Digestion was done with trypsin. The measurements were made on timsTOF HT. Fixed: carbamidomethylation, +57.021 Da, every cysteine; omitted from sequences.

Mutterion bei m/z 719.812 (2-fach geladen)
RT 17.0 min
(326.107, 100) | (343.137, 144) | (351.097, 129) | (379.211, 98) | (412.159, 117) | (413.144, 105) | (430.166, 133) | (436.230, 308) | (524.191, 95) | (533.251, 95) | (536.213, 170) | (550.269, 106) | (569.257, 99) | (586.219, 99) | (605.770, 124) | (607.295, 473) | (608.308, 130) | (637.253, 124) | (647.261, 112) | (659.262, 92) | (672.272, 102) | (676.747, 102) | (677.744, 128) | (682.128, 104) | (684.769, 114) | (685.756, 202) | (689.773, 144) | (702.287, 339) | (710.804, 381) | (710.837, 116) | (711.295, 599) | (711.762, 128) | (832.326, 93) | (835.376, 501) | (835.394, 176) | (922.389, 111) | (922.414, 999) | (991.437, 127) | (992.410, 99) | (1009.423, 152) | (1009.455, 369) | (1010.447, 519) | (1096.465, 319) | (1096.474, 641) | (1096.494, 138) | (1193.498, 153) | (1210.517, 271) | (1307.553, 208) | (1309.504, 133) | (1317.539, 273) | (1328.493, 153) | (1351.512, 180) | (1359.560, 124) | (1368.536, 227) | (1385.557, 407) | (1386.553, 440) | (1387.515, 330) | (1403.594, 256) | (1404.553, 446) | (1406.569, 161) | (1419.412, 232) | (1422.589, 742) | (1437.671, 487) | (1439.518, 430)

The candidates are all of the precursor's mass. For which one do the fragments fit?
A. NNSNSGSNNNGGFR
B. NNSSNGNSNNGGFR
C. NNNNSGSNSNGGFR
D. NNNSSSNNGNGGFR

D fits best.

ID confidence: very high
Fragment ions:
m/z 379.211: y3
m/z 436.230: y4
m/z 550.269: y5
m/z 607.295: y6
m/z 835.376: y8
m/z 922.414: y9
m/z 1009.455: y10
m/z 1096.474: y11
m/z 1210.517: y12
m/z 605.770: y12++
m/z 343.137: b3
m/z 430.166: b4
m/z 832.326: b8
m/z 533.251: y5-NH3
m/z 991.437: y10-H2O
m/z 992.410: y10-NH3
m/z 1193.498: y12-NH3
m/z 1307.553: y13-NH3
m/z 326.107: b3-NH3
m/z 412.159: b4-H2O
m/z 413.144: b4-NH3
m/z 586.219: b6-H2O
m/z 710.804: precursor-H2O++
m/z 711.295: precursor-NH3++